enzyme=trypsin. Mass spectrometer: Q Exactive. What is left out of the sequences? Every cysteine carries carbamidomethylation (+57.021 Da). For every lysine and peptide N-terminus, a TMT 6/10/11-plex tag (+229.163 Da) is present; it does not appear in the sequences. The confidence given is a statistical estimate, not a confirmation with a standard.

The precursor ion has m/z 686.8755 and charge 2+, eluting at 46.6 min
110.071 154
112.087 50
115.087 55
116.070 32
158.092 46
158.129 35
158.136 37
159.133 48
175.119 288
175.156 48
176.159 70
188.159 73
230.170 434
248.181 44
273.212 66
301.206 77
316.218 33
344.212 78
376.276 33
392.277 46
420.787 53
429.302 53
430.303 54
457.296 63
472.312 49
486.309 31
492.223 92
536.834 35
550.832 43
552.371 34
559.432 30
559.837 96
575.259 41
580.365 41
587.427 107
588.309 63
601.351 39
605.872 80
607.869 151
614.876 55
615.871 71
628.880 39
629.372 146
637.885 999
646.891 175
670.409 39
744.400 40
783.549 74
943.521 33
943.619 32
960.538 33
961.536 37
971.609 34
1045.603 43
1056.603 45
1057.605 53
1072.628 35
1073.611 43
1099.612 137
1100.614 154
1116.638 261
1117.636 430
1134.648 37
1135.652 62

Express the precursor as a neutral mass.
1371.736 Da, i.e. (m/z − 1.00728) × 2.

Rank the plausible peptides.
#1 KLT[Phospho]GMER, probability 0.99

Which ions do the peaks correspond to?
imm R-NH3 112.087, y1-NH3 158.092, y1 175.119, tag ion 230.170, b4-H3PO4++ 420.787, b5-H3PO4++ 486.309, y4 492.223, b6-H3PO4++ 550.832, a1 559.432, y5-H3PO4 575.259, b1 587.427, precursor-H3PO4++ 637.885, b3-H3PO4 783.549, b5-H3PO4 971.609